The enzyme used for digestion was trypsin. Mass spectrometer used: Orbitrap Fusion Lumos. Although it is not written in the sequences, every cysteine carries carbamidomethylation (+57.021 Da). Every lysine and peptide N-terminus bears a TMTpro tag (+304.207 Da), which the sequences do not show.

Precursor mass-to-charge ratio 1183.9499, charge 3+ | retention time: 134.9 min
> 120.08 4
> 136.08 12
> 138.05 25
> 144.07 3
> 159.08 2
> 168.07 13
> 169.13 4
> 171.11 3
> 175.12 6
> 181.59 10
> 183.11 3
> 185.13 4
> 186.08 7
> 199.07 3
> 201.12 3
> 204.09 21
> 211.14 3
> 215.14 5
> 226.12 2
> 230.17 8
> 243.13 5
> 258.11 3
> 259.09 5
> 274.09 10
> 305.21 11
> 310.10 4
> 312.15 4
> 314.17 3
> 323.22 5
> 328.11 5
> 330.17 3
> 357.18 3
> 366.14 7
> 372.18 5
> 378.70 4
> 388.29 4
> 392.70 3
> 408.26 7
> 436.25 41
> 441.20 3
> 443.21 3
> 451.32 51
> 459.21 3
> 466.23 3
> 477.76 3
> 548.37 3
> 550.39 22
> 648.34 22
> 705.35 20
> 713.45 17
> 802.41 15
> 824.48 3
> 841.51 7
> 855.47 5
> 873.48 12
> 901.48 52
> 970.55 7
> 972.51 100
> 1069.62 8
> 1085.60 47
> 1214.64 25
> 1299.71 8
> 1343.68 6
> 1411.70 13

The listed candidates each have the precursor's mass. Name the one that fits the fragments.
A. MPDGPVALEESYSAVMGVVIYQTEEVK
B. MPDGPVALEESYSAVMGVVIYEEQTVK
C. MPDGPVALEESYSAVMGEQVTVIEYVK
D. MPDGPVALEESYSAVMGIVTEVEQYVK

D, peptide MPDGPVALEESYSAVMGIVTEVEQYVK.

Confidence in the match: 99%
Fragment ions: 451.32 = y1; 550.39 = y2; 713.45 = y3; 841.51 = y4; 970.55 = y5; 1069.62 = y6; 1299.71 = y8; 436.25 = b1; 648.34 = b3; 705.35 = b4; 802.41 = b5; 901.48 = b6; 972.51 = b7; 1085.60 = b8; 1214.64 = b9; 1343.68 = b10; 824.48 = y4-NH3; 408.26 = a1; 873.48 = a6; 159.08 = internal SA; 171.11 = internal VA; 183.11 = internal VT-H2O; 185.13 = internal AL; 201.12 = internal VT; 215.14 = internal LE-CO; 243.13 = internal LE; 258.11 = internal EQ; 259.09 = internal EE; 312.15 = internal VTE-H2O; 314.17 = internal ALE; 330.17 = internal VTE; 357.18 = internal VEQ; 372.18 = internal LEE; 443.21 = internal ALEE; 459.21 = internal LEES; 466.23 = internal PDGPV; 136.08 = imm Y; 305.21 = intact tag